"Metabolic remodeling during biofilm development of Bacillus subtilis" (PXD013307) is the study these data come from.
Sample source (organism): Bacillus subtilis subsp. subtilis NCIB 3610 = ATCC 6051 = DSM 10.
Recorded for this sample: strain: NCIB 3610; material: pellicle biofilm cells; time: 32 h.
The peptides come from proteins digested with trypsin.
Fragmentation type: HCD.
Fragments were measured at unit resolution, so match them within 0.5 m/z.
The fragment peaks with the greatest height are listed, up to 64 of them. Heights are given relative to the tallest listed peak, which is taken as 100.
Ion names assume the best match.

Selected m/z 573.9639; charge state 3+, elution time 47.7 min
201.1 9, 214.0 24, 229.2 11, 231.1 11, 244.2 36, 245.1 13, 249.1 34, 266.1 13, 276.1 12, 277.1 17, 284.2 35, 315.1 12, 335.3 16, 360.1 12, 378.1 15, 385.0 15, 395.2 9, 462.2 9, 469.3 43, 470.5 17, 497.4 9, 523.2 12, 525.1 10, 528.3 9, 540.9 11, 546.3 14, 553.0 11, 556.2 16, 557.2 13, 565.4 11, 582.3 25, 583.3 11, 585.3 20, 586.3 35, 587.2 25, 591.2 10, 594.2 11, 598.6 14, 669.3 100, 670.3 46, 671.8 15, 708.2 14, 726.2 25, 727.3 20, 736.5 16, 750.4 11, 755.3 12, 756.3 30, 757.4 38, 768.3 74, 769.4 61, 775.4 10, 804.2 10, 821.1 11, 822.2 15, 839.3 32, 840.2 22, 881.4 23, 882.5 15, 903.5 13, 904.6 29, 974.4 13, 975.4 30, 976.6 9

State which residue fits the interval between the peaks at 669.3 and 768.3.
For a gap of 99.0, the match is valine (V), with residue mass 99.1.

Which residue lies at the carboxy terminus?
Lysine, K.

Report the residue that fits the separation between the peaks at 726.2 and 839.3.
The step is 113.1; leucine or isoleucine (L/I) has residue mass 113.1 and matches it.

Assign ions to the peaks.
284.2 y2
469.3 y4
582.3 y5
669.3 y6
768.3 y7
385.0 y7^2+
881.4 y8
598.6 y11^2+
671.8 y12^2+
736.5 y13^2+
249.1 b2
378.1 b3
525.1 b4
726.2 b6
839.3 b7
266.1 y2-H2O
594.2 b5-H2O
708.2 b6-H2O
470.5 y4 isotope
583.3 y5 isotope
670.3 y6 isotope
840.2 b7 isotope
882.5 y8 isotope

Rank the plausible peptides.
TM[Oxidation]EFSNLLVSLGQHK
Conf.: very strong

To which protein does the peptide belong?
L-cystine-binding protein TcyK (tcyK, O34852), residues 82 to 96.

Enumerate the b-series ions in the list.
b2, b3, b4, b6 and b7.